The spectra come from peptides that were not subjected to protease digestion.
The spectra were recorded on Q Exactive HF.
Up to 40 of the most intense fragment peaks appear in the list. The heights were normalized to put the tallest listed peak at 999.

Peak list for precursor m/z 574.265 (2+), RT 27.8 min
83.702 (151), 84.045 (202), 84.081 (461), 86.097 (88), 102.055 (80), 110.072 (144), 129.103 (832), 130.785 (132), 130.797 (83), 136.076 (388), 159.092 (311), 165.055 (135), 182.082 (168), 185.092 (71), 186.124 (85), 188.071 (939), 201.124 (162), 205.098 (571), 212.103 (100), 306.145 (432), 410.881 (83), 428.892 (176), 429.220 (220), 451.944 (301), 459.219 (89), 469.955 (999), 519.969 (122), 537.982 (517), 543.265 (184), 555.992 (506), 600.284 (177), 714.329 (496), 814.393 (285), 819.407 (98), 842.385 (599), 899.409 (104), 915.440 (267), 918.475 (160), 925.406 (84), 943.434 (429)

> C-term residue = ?
W, tryptophan.

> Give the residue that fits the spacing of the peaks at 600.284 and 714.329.
They sit 114.045 apart, and that matches asparagine (N) (residue mass 114.043).

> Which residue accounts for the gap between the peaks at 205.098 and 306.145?
The gap is 101.047, which matches threonine (T), residue mass 101.048.

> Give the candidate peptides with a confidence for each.
* RSGQNGNQTW | 0.99

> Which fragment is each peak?
84.045: imm Q-NH3; 159.092: imm W; 205.098: y1; 306.145: y2; 429.220: b4; 543.265: b5; 600.284: b6; 714.329: b7; 814.393: a8; 842.385: b8; 915.440: a9; 943.434: b9

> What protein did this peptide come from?
E3 ubiquitin-protein ligase RNF6 (RNF6, Q9Y252), residues 125 to 134.

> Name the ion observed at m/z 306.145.
At m/z 306.145: y2, corresponding to the last 2 residues (TW), charge 1+.

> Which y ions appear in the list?
y1 and y2.

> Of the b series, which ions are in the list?
b4, b5, b6, b7, b8 and b9.